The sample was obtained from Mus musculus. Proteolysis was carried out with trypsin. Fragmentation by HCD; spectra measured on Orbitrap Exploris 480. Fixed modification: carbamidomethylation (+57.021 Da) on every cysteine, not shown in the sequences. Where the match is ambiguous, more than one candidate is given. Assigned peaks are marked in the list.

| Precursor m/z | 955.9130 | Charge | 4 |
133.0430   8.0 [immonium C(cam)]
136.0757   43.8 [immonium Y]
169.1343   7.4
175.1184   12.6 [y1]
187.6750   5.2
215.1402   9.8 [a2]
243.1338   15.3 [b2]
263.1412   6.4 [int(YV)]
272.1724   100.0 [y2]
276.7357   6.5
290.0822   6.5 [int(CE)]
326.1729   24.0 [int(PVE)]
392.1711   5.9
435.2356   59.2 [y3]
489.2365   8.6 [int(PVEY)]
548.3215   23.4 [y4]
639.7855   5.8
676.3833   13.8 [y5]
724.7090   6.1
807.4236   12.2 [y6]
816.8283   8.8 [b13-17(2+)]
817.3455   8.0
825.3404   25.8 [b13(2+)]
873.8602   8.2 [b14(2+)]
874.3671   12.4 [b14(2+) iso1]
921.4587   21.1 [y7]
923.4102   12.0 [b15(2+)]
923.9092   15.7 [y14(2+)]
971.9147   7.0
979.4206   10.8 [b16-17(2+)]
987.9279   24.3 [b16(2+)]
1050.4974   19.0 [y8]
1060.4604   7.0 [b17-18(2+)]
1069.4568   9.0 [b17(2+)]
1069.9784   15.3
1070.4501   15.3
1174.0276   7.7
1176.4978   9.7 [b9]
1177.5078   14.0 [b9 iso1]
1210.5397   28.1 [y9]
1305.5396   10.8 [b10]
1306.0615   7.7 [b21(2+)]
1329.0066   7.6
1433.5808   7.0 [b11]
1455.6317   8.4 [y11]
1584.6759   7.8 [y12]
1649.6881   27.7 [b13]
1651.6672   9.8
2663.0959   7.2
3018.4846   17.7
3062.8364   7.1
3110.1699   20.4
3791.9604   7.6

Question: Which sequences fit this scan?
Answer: {"IEDNEFHYQEQTDPVEYVENMCENMQLYPR": "almost certain, 99%"}

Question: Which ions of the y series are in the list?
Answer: y1, y2, y3, y4, y5, y6, y7, y8, y9, y11, y12 and y14.